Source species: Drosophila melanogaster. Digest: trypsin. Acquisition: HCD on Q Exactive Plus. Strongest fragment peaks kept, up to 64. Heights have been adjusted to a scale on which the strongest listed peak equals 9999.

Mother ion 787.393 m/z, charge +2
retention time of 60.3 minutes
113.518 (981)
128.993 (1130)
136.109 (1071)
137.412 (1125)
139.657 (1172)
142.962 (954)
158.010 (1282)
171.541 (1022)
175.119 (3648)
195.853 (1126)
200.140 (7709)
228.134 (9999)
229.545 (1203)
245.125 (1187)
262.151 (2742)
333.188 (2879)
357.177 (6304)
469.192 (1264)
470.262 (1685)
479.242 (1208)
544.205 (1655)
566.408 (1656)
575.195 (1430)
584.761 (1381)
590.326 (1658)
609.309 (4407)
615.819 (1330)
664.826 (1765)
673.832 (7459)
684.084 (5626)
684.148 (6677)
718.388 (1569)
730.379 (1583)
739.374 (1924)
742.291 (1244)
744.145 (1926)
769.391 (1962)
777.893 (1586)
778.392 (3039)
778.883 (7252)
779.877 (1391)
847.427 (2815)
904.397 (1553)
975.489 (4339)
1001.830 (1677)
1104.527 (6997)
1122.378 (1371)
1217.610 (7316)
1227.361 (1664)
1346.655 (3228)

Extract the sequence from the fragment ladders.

Precursor: m/z 787.393; charge: 2+; neutral mass: 1572.771 Da.

y ladder, read from the C-terminal end, beginning with water plus a proton (19.018):
y1 175.119: +156.101 = R
y2 262.151: +87.032 = S
y3 333.188: +71.037 = A
y5 590.326: +257.138 = a gap that could be E + K, or R + T
y6 718.388: +128.062 = Q
y7 847.427: +129.039 = E
y8 975.489: +128.062 = Q
y9 1104.527: +129.038 = E
y10 1217.610: +113.083 = L/I
y11 1346.655: +129.045 = E
Subtract the last y ion from the whole peptide (MH+): 227.12 = a gap that could be A + R, or L/I + N, or Q + V

Starting from a proton (1.007), the b series reads from the N-terminus:
b2 228.134: +227.127 = a gap that could be A + R, or L/I + N, or Q + V
b3 357.177: +129.043 = E
b4 470.262: +113.085 = L/I

The steps fix [gap 227.127]ELEQEQ[gap 257.138]ASR, where a mass stands for residues that they leave open. Any L could be I.

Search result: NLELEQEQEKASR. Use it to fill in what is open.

227.127 Da is NL, whose residues add up to 227.127.
257.138 Da is EK, whose residues add up to 257.138.
Peptide mass: 1572.774 Da (calculated).

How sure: firm, 99%
Peaks accounted for: 175.119 (y1); 200.140 (a2); 228.134 (b2); 245.125 (y2-NH3); 262.151 (y2); 333.188 (y3); 357.177 (b3); 470.262 (b4); 479.242 (y8-H2O^2); 590.326 (y5); 609.309 (y10^2); 664.826 (y11-H2O^2); 673.832 (y11^2); 718.388 (y6); 730.379 (y12^2); 778.392 (p-H2O^2); 778.883 (p-NH3^2); 847.427 (y7); 975.489 (y8); 1104.527 (y9); 1217.610 (y10); 1346.655 (y11)